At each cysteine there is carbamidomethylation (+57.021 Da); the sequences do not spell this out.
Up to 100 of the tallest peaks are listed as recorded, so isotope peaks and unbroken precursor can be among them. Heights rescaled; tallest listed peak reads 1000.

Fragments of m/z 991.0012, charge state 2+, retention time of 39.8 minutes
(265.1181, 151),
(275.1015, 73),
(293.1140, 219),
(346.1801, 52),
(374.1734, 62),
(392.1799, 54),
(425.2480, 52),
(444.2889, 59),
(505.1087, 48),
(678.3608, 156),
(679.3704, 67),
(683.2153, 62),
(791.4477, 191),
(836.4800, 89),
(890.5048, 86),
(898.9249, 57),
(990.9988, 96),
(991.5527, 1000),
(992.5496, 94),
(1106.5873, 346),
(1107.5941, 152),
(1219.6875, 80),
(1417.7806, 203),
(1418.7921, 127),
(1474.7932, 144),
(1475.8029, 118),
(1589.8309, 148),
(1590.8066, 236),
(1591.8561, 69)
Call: EYVDGPTLDTVISLATMR
Confidence: confident, 99%
Monoisotopic mass: 1979.9874 Da
Mass error: +0.2 ppm
Intensity explained: 58%
Observed mass: 1979.988 Da
Termini: one end was not made by the enzyme
Peak annotations:
- 265.1181: a2
- 275.1015: b2-H2O
- 293.1140: b2
- 374.1734: b3-H2O
- 392.1799: b3
- 678.3608: y6
- 679.3704: y6 M+1
- 791.4477: y7
- 890.5048: y8
- 990.9988: precursor 2+
- 1106.5873: y10
- 1107.5941: y10 M+1
- 1219.6875: y11
- 1417.7806: y13
- 1418.7921: y13 M+1
- 1474.7932: y14
- 1475.8029: y14 M+1
- 1589.8309: y15

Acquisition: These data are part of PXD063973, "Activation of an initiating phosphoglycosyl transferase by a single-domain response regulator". Biological source: Myxococcus xanthus DK 1622. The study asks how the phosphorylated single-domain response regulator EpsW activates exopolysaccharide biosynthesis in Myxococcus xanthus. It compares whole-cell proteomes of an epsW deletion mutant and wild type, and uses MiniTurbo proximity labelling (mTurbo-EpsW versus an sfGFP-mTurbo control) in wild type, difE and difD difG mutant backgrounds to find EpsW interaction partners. Cells grown exponentially in 1% CTT broth; whole-cell SLS lysis, trypsin digest and DIA, or biotin labelling, streptavidin pull-down and on-bead digest with DDA; nanoLC C18, Orbitrap Exploris 480, HCD. Conditions of this sample: strain: DK1622 background; material: cells. The protease used was trypsin. Spectra were recorded on Orbitrap Exploris 480 using HCD fragmentation.